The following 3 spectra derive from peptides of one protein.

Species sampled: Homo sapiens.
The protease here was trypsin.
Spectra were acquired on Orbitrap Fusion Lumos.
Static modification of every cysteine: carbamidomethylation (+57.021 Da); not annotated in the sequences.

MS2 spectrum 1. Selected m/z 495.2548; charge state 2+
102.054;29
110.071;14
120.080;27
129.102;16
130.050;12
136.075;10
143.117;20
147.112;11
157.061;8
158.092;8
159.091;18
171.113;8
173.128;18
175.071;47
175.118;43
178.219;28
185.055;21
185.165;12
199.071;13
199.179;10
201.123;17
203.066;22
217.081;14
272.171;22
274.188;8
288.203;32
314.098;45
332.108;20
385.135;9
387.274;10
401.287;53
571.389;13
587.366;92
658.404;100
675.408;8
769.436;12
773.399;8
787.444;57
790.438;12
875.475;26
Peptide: DSEAWLLR, 99%
Fragment ions:
  658.40 y5
  587.37 y4
  787.44 y6
  401.29 y3
  175.07 a2
  314.10 b3-H2O
  175.12 y1
  288.20 y2
  102.05 Imm-E
  203.07 b2
  185.06 b2-H2O
  332.11 b3
  159.09 Imm-W
  217.08 SE internal
  199.07 SE-H2O internal
  769.44 y6-H2O
  385.14 b4-H2O
  158.09 y1-NH3

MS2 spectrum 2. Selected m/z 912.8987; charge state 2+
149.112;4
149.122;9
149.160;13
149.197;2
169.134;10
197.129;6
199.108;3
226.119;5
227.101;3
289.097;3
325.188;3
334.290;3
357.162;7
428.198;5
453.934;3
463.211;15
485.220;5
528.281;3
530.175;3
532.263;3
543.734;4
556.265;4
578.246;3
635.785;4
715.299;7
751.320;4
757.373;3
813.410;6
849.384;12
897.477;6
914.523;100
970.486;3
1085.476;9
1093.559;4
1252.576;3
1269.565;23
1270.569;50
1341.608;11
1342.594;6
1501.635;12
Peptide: GAPVCAPSPCLHDGACR, 99%
Fragment ions:
  1269.57 y11
  463.21 y4
  1085.48 y9
  715.30 y6
  485.22 b5
  226.12 b3
  556.27 b6
  578.25 y5
  325.19 b4

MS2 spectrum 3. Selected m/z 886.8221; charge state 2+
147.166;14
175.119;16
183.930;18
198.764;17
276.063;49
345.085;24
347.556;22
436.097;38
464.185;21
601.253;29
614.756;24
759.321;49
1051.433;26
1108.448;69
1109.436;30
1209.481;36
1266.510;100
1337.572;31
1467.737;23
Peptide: CDCAGTGYEGTHCER, 99%
Fragment ions:
  1266.51 y11
  1108.45 y9
  759.32 y6
  276.06 b2
  436.10 b3
  1209.48 y10
  1337.57 y12
  601.25 y4
  1051.43 y8
  464.19 y3
  175.12 y1

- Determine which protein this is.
  Protein crumbs homolog 2 (CRB2, Q5IJ48).

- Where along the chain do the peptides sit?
  CDCAGTGYEGTHCER (208-222), DSEAWLLR (904-911), GAPVCAPSPCLHDGACR (1056-1072).

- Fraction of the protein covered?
  Sequence coverage is 3% (40 of 1285 residues).